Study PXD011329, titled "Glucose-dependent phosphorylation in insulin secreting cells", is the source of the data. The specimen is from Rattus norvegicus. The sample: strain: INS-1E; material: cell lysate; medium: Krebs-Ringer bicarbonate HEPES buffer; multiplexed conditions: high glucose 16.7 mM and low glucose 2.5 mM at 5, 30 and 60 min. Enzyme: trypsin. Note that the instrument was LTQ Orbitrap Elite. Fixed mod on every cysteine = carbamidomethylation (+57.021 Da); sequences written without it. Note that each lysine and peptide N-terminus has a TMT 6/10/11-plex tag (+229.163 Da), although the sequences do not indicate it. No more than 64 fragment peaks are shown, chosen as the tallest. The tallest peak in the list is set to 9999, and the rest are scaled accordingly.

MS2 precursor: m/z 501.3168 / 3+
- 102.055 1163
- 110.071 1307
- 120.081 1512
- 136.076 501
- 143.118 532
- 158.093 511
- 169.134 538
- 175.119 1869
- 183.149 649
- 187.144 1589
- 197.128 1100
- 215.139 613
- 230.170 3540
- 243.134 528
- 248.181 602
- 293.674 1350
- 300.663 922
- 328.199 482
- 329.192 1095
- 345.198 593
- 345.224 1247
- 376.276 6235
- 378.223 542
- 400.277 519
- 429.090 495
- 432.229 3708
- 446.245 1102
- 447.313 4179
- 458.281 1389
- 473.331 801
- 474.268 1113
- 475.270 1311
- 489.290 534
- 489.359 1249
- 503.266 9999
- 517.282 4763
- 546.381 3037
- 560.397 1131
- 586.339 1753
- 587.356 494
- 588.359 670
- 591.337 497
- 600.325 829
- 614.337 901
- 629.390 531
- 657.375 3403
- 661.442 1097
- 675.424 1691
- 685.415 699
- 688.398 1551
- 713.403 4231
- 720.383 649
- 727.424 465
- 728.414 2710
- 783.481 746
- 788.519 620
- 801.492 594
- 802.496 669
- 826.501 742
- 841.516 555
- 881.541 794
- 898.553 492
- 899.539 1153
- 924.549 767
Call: EVQAALTLAK (0.99)
Mods: only the fixed ones | Precursor error: +0.3 ppm | Backbone bonds with an ion: 8 of 9 | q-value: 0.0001 | From protein: 3-hydroxyacyl-CoA dehydrogenase type-2 (Hsd17b10, O70351) | Taxon: Rattus norvegicus | Neutral mass: 1500.929 Da
Explained peaks: y1 at 376.276; y2 at 447.313; y3 at 560.397; y4 at 661.442; b2 at 458.281; b3 at 586.339; b4 at 657.375; b5 at 728.414; E immonium at 102.055; whole tag at 230.170